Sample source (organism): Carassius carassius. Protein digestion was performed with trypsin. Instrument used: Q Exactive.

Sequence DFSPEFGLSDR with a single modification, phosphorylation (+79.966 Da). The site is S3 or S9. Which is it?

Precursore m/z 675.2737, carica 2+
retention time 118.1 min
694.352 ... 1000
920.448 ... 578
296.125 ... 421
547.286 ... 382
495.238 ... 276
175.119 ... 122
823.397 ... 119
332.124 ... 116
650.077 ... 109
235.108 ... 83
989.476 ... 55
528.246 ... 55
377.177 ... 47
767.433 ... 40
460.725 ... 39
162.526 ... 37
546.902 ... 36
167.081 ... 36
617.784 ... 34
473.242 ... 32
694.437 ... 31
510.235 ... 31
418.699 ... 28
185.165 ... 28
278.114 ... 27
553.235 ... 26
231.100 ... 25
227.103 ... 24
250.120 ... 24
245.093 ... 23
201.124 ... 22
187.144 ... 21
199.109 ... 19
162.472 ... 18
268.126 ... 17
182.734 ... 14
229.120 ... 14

The position is S3, as in DFS(ph)PEFGLSDR. The observation of y5 at 547.286, y6 at 694.352 and y8 at 920.448 is consistent with S3 and inconsistent with S9.

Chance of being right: 0.99
Explained peaks: y1 = 175.119, int. PE-CO = 199.109, int. LS = 201.124, int. PE = 227.103, a2 = 235.108, b2-H2O = 245.093, b3-H3PO4 = 332.124, y3 = 377.177, y8(2+) = 460.725, y4-NH3 = 473.242, y9-H3PO4(2+) = 495.238, y5 = 547.286, y6 = 694.352, y7 = 823.397, y8 = 920.448, y9-H3PO4 = 989.476